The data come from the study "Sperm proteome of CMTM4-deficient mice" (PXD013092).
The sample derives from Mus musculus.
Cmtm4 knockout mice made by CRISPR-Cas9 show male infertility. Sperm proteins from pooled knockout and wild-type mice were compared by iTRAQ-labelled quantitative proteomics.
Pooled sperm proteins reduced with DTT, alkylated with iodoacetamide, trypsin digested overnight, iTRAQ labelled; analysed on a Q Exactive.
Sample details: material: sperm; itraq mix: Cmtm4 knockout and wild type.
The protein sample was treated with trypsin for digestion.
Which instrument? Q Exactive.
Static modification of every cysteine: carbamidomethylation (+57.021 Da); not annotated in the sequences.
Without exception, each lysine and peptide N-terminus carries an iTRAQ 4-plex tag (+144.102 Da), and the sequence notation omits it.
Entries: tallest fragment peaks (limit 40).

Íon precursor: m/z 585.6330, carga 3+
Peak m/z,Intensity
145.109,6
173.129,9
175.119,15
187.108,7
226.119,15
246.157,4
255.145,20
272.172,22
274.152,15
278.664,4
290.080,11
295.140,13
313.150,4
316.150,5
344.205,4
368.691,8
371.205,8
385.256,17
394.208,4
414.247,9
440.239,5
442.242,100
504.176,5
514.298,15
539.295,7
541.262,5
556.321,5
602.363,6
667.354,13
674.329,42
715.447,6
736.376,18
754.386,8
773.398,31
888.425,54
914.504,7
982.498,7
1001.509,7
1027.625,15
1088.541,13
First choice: EPAPQSIDVCELPR, probability 99%
Modifications: only the fixed ones | Monoisotopic mass: 1753.8791 Da | Precursor mass error: -1.1 ppm | Intensity explained: 87% | Bonds covered: 13 of 13 | Protein match: Tektin-4 (Tekt4, Q149S1) | Location: 11-24 | Species: Mus musculus | Observed mass: 1753.877 Da
Assigned peaks:
b3	442.242
y7	888.425
y5	674.329
y6	773.398
y2	272.172
y2-NH3	255.145
b6-H2O	736.376
y3	385.256
int PQ	226.119
b1	274.152
y4	514.298
y1	175.119
b5	667.354
int PQS-H2O	295.140
y9	1088.541
int CE	290.080
a3	414.247
b6	754.386
b2	371.205
b8	982.498
y8	1001.509
b4	539.295
tag ion	145.109
int DVCE	504.176
int PQSID	541.262
int SID	316.150
a1	246.157
int PQS	313.150
int PAPQ	394.208